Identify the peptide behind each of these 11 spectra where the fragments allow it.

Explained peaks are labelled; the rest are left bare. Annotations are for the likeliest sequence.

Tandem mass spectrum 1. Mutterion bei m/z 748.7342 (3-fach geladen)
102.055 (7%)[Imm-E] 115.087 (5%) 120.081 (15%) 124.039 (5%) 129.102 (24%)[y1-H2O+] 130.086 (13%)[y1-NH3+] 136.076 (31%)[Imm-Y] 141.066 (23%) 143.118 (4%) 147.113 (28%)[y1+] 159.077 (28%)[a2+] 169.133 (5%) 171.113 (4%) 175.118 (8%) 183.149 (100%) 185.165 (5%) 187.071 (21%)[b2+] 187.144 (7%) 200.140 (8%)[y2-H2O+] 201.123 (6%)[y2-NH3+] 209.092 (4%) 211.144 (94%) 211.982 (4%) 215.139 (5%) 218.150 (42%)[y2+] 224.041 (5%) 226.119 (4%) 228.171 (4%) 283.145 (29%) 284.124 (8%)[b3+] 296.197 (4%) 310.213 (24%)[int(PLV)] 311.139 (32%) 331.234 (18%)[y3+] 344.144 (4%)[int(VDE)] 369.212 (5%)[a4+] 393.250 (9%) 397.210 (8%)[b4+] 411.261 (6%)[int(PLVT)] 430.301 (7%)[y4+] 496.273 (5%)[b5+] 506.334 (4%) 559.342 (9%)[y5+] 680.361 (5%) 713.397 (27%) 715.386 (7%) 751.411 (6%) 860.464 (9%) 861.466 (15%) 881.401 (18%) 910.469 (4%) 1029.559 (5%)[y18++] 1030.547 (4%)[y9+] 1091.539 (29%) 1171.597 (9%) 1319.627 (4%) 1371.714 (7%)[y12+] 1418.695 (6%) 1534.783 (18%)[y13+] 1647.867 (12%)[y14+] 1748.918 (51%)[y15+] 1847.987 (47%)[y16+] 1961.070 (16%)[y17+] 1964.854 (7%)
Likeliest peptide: GEPLVTLYANRE[Methyl]NVDEVIAK
P(correct): 55%
Other candidates: GEPLVTLYANRENVD[Methyl]EVIAK 25%; GEPLVTLYANR[Methyl]ENVDEVIAK 5%
These differ only in where the modification sits.

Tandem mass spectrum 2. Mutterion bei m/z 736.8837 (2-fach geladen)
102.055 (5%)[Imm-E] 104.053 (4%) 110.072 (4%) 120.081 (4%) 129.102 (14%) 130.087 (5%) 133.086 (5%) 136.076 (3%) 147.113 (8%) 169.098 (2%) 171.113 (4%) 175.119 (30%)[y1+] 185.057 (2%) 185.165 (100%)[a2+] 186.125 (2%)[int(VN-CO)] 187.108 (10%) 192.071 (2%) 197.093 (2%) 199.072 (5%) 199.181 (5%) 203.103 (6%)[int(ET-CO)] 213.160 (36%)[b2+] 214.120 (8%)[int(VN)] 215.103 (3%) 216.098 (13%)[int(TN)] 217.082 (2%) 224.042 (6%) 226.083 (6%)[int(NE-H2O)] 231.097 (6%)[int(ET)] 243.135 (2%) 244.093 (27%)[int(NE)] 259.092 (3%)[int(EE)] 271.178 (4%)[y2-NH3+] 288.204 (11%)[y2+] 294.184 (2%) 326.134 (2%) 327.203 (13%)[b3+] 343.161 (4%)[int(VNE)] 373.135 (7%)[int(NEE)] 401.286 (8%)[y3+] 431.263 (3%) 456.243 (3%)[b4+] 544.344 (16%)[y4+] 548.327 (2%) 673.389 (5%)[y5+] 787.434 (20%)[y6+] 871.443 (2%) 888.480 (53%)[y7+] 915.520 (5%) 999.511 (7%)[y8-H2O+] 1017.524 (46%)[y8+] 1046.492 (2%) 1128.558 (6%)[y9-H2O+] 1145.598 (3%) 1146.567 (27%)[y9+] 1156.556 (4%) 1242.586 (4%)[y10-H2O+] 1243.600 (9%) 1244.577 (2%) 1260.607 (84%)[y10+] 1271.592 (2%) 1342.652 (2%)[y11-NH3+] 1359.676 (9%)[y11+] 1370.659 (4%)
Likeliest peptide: IVNEETNEE[Methyl]LIR
P(correct): 90%
Other candidates: none in contention

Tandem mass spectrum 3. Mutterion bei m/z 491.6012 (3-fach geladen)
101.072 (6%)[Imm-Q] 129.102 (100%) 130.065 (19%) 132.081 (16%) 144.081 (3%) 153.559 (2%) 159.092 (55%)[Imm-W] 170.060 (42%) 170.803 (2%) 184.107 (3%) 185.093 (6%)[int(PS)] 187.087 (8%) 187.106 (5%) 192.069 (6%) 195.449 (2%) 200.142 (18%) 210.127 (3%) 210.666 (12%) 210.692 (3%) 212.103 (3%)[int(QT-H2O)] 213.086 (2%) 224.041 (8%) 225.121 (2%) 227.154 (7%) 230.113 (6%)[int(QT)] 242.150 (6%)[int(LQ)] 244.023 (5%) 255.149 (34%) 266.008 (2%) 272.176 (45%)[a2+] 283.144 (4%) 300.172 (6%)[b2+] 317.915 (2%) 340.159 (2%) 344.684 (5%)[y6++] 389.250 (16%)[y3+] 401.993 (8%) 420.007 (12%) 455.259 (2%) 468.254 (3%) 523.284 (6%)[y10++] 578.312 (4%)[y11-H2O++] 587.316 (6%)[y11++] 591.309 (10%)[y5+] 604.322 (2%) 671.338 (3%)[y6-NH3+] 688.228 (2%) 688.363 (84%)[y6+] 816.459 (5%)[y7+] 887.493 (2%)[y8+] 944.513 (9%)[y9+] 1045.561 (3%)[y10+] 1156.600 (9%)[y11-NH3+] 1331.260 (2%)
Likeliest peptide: WLQTGAKPSDTVR[Methyl]
P(correct): 80%
Other candidates: WLQTGAKPSD[Methyl]TVR 5%
These differ only in where the modification sits.

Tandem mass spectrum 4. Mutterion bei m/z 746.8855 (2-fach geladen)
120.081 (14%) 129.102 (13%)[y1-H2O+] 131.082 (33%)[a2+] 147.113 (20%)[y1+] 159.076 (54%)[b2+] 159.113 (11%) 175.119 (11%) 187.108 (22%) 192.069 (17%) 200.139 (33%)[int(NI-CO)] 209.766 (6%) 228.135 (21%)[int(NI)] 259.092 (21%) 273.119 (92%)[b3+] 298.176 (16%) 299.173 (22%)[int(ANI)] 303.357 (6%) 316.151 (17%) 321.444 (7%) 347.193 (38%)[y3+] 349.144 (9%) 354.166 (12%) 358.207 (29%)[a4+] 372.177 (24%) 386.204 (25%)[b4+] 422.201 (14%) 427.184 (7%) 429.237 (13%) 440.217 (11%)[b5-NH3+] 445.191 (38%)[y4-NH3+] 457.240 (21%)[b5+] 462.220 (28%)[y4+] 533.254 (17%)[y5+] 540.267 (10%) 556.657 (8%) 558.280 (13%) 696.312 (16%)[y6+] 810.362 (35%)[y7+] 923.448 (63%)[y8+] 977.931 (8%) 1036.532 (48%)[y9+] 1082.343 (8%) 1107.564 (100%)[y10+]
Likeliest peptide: SANIALINYADGE[Methyl]K
P(correct): 85%
Other candidates: none in contention

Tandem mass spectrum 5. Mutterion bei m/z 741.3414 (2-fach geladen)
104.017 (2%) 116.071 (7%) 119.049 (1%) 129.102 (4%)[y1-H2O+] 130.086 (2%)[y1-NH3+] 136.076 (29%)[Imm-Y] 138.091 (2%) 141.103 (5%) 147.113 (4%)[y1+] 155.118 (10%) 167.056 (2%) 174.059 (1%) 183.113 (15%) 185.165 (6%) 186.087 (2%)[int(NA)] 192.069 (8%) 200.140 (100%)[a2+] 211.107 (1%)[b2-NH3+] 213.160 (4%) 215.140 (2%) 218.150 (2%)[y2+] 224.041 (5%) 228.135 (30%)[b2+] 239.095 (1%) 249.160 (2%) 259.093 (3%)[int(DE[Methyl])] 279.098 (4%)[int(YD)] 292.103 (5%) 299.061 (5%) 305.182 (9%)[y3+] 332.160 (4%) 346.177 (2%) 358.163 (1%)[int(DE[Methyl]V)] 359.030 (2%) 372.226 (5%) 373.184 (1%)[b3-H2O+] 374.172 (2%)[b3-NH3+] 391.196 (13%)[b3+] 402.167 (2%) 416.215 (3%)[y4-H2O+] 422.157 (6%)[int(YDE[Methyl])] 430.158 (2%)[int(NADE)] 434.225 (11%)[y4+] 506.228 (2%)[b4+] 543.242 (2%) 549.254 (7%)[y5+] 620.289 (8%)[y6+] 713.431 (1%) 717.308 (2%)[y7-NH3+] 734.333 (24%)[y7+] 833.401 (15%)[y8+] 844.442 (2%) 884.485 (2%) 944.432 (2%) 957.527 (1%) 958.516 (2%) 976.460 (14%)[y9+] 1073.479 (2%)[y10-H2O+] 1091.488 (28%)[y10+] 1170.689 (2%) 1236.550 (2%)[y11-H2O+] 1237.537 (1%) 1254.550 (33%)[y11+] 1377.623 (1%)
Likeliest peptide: NLYDE[Methyl]VNADESAK
P(correct): 90%
Other candidates: none in contention

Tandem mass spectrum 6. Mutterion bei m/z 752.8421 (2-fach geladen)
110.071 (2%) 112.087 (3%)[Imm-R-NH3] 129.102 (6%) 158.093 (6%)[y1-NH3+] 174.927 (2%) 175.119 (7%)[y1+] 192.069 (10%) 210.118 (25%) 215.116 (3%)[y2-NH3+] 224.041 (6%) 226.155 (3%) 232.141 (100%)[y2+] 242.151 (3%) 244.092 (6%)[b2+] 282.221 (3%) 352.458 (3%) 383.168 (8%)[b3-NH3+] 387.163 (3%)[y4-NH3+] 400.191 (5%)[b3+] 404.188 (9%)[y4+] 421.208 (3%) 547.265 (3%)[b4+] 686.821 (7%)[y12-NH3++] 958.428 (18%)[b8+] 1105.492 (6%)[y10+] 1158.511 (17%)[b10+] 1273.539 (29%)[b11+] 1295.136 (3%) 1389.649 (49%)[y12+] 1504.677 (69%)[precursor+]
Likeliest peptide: DQRFPNAEE[Methyl]GDGR
P(correct): 45%
Other candidates: DQRFPNAE[Methyl]EGDGR 45%
These differ only in where the modification sits.

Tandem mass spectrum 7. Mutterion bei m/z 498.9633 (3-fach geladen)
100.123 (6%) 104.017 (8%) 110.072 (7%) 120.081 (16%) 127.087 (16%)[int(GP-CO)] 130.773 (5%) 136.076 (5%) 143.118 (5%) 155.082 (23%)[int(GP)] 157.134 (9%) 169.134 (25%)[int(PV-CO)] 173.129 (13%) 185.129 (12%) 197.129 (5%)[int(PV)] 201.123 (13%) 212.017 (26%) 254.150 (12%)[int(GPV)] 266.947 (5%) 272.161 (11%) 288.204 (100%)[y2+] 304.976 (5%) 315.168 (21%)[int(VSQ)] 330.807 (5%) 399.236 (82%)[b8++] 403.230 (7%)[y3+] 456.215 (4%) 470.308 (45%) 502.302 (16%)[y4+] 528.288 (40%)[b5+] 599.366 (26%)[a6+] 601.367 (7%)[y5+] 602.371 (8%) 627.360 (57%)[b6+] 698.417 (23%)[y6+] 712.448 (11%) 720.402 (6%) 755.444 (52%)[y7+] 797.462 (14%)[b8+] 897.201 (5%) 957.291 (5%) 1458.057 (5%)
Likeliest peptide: GRVSQVLGPVVDVR[Methyl]
P(correct): 85%
Other candidates: none in contention

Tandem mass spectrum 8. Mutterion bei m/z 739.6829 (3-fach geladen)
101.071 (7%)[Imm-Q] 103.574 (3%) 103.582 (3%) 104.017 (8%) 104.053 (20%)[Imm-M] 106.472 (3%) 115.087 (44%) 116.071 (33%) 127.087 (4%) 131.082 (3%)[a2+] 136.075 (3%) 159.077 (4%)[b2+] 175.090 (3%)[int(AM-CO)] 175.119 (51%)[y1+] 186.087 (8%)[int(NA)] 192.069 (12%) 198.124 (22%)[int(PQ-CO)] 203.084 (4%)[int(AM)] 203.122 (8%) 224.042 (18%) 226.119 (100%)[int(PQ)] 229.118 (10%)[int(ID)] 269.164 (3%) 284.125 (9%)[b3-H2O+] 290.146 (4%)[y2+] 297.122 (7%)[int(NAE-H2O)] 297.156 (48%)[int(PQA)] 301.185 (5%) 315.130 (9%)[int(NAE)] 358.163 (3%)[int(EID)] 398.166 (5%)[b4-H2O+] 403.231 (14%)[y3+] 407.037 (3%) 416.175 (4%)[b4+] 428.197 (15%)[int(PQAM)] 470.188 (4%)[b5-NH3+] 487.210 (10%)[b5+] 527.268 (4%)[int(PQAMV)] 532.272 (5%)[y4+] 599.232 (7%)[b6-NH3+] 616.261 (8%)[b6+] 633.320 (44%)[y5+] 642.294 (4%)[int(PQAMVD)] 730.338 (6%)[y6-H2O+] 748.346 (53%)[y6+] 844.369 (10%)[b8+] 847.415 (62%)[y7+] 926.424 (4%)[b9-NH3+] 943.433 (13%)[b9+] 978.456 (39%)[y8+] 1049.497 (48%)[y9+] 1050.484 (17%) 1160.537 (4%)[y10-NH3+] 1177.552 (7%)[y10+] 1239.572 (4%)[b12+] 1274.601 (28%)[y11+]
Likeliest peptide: ASE[Methyl]NAEIDVPQAMVDTELDR
P(correct): 90%
Other candidates: none in contention

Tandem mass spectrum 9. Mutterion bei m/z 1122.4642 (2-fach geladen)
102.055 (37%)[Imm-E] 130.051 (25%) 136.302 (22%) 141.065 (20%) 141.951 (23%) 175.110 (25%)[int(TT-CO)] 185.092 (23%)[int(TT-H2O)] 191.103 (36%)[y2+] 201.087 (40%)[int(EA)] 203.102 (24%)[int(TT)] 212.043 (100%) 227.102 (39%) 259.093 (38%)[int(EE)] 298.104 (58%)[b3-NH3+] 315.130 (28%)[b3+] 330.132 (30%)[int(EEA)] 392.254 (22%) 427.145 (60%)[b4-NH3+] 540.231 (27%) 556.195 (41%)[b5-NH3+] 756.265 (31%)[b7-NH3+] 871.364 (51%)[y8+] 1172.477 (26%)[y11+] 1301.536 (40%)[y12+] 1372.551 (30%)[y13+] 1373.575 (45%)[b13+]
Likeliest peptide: QGEEEAEVAEETAPETETTTA plus a sodium ion in place of a proton (+21.982 Da), site not determined
P(correct): 40%
Other candidates: none in contention

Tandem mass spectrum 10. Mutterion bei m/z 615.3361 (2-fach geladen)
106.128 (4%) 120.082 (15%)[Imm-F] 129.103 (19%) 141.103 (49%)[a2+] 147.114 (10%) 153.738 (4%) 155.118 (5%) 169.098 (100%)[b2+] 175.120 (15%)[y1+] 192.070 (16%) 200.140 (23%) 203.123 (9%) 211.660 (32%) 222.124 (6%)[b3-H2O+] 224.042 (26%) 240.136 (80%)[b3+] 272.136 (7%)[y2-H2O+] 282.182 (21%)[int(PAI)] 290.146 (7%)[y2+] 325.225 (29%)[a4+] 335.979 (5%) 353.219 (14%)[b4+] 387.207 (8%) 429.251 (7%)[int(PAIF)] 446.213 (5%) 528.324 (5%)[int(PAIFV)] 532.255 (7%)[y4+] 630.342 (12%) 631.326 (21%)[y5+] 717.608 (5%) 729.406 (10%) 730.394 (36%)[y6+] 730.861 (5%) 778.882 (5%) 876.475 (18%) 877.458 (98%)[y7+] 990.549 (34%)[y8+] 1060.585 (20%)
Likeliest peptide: APAIFVVQNN[Deamidated]R
P(correct): 70%
Other candidates: APAIFVVQ[Deamidated]NNR 15%; APAIFVVQN[Deamidated]NR 10%
These differ only in where the modification sits.

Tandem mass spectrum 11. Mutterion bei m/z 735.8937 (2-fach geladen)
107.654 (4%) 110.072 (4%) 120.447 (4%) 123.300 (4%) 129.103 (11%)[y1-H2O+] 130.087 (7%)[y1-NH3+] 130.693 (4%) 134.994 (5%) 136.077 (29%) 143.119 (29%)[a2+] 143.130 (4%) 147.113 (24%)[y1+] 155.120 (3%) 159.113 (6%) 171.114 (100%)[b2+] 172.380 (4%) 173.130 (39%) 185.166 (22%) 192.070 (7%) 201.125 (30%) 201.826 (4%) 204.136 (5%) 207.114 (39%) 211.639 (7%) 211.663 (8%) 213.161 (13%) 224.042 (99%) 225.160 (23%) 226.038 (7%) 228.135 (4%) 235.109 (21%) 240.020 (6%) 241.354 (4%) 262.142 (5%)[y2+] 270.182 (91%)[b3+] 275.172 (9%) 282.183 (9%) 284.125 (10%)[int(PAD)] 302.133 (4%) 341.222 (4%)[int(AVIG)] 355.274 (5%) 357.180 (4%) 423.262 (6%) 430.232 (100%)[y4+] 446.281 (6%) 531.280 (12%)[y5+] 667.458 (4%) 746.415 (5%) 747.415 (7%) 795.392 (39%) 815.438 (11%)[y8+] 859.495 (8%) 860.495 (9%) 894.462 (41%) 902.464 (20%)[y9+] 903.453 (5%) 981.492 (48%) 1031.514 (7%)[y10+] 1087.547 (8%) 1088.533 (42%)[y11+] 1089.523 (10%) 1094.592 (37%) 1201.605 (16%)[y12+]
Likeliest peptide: VAVIGQ[Deamidated]SGNLTPADK
P(correct): 98%
Other candidates: none in contention

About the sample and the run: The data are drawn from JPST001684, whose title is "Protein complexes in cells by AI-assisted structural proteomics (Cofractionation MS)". The analysed material came from Bacillus subtilis subsp. subtilis str. 168. Proteins were proteolysed with trypsin. Spectrometer: Q Exactive.